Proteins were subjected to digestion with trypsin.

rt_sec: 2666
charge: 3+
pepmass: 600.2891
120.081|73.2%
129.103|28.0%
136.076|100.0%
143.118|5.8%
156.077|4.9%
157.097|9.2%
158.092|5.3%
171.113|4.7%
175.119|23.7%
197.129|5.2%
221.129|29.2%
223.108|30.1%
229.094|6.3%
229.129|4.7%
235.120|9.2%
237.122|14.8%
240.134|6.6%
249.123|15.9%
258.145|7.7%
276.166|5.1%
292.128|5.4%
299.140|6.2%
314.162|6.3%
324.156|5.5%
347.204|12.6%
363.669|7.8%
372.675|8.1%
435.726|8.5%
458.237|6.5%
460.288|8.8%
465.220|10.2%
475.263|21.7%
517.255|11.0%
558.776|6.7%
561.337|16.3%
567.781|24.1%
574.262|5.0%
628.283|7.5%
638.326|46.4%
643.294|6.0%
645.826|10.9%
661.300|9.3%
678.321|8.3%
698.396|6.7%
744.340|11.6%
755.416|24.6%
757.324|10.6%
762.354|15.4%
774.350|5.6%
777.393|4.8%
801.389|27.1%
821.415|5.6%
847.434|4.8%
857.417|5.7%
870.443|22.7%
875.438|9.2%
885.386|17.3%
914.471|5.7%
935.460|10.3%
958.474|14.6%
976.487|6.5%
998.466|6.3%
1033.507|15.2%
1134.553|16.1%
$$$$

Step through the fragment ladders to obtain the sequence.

Charge 3+ and m/z 600.2891 put the neutral mass of the precursor at 1797.845 Da.

y-ion series, C-terminus onward, starting at 19.018 (water plus a proton):
y1 175.119: +156.101 = R
y3 347.204: +172.085 = tentatively A + T, order unknown
y4 475.263: +128.059 = Q
y5 638.326: +163.063 = Y
y6 801.389: +163.063 = Y
y7 914.471: +113.082 = L/I
Remainder from the last y ion to MH+: 884.38 = a gap of unknown composition

b series (read from the N-terminus; start 1.007, a proton):
b2 229.094: +228.087 = tentatively M + P, or N + N, order unknown
b4 465.220: +236.126 = tentatively H + V, order unknown
b5 628.283: +163.063 = Y
b6 757.324: +129.041 = E
b7 885.386: +128.062 = Q
b8 998.466: +113.080 = L/I

Sequence with mass gaps: <228.087><236.126>YEQLYYQ<172.085>R. Mass does not tell L from I, so L stands for either.

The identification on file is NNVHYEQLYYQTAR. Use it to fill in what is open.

Gap 228.087 -> NN (228.086)
Gap 236.126 -> VH (236.127)
Gap 172.085 -> TA (172.085)
Total: 1797.843 Da calculated, 1797.845 Da from the precursor.

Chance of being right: 99%
Assignments: 136.076 -> Imm-Y; 158.092 -> y1-NH3+; 175.119 -> y1+; 229.094 -> b2+; 229.129 -> y2-NH3+; 347.204 -> y3+; 458.237 -> y4-NH3+; 465.220 -> b4+; 475.263 -> y4+; 628.283 -> b5+; 638.326 -> y5+; 757.324 -> b6+; 801.389 -> y6+; 885.386 -> b7+; 914.471 -> y7+; 998.466 -> b8+